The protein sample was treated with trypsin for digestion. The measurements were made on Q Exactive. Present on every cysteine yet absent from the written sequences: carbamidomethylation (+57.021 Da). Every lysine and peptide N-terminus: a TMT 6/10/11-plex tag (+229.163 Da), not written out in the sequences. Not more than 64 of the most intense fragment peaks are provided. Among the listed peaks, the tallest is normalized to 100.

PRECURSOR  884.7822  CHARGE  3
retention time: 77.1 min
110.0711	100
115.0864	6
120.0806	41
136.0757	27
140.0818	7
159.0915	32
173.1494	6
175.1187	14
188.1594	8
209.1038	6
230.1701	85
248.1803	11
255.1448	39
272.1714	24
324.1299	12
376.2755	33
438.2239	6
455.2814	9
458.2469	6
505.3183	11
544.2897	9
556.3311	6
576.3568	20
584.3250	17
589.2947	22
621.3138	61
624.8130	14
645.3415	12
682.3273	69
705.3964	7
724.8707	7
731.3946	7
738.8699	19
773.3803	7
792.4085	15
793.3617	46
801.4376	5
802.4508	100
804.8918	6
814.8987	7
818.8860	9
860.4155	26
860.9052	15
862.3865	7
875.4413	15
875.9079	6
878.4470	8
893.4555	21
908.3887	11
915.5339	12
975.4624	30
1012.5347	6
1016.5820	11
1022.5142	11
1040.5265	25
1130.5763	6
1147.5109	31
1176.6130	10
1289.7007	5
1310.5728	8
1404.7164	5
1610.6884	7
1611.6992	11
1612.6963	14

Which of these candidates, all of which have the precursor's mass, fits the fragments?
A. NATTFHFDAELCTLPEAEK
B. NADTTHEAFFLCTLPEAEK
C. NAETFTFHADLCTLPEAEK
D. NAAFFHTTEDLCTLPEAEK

C fits best. Compare the matched b and y ions: 13 for A, 14 for B, 20 for C and 15 for D.

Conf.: secure
Peaks accounted for: y(1) (376.2755), y(2) (505.3183), y(3) (576.3568), y(4) (705.3964), y(5) (802.4508), y(6) (915.5339), y(7) (1016.5820), y(8) (1176.6130), y(9) (1289.7007), y(10) (1404.7164), b(3) (544.2897), b(4) (645.3415), b(5) (792.4085), b(6) (893.4555), b(7) (1040.5265), b(8) 2+ (589.2947), b(9) 2+ (624.8130), b(10) 2+ (682.3273), b(11) 2+ (738.8699), b(12) 2+ (818.8860), b(6)-H2O (875.4413), b(7)-H2O (1022.5142), a(7) (1012.5347), int HA (209.1038), int HAD (324.1299), immonium H (110.0711), immonium F (120.0806), intact tag (230.1701)